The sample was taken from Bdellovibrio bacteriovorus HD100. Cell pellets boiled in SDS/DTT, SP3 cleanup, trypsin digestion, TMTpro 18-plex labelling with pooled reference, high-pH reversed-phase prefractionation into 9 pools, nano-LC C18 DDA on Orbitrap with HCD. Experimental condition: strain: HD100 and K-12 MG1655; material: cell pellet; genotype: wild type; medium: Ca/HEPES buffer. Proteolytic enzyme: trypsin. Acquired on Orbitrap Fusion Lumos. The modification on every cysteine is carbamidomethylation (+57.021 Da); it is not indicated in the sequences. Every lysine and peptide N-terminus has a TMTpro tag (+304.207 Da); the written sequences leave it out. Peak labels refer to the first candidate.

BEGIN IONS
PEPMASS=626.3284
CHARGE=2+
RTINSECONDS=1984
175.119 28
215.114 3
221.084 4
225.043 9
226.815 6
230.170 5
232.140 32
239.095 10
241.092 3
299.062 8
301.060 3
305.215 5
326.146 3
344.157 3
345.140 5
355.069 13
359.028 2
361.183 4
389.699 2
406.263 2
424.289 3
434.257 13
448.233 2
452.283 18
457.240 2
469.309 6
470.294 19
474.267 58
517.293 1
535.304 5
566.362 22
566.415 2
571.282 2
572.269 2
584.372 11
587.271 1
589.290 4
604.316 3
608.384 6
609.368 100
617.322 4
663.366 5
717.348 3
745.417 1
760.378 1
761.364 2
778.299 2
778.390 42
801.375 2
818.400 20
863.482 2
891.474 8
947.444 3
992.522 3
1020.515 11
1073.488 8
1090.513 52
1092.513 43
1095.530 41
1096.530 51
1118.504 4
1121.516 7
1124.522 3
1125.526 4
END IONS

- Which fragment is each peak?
  175.119 (y1), 232.140 (y2), 361.183 (y3), 474.267 (y4), 589.290 (y5), 717.348 (y6), 818.400 (y7), 434.257 (b1), 535.304 (b2), 663.366 (b3), 778.390 (b4), 891.474 (b5), 1020.515 (b6), 215.114 (y2-NH3), 344.157 (y3-NH3), 457.240 (y4-NH3), 571.282 (y5-H2O), 572.269 (y5-NH3), 801.375 (y7-NH3), 517.293 (b2-H2O), 760.378 (b4-H2O), 761.364 (b4-NH3), 406.263 (a1), 863.482 (a5), 992.522 (a6), 617.322 (prec-H2O++), 345.140 (internal TQD), 305.215 (whole tag)

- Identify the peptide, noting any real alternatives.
  ETQDLEGR
ID confidence: 0.99

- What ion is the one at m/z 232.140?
  It is y2 at m/z 232.140: the last 2 residues (GR), charge 1+.

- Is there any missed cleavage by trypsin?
  Count: 0.

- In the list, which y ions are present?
  y1, y2, y3, y4, y5, y6 and y7.